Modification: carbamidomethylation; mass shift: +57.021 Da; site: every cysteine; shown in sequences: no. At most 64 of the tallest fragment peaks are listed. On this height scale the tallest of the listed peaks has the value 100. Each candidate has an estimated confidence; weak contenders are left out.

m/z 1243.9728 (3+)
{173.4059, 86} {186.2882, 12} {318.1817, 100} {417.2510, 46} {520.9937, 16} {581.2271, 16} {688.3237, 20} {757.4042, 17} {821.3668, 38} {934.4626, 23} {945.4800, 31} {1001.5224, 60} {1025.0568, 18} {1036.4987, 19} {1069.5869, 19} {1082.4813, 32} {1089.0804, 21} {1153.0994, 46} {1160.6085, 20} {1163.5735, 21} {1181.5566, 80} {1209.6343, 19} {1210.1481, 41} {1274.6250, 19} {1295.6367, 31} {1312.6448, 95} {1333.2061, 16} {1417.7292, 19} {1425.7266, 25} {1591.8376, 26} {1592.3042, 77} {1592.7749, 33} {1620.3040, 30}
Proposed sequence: AVFVPNASYSGPVKPSLSQFVELPFTSTSAEFNVL, probability 0.60
Peak annotations: 318.1817 (b3+); 1312.6448 (y12+); 417.2510 (b4+); 1153.0994 (b22++); 1425.7266 (y13+); 1209.6343 (b23++); 1036.4987 (b10+)

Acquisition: The sample analysed here came from Ferrimicrobium acidiphilum DSM 19497. Proteolysis was carried out with trypsin. The mass spectrometer used was Orbitrap Fusion, with HCD as the fragmentation method.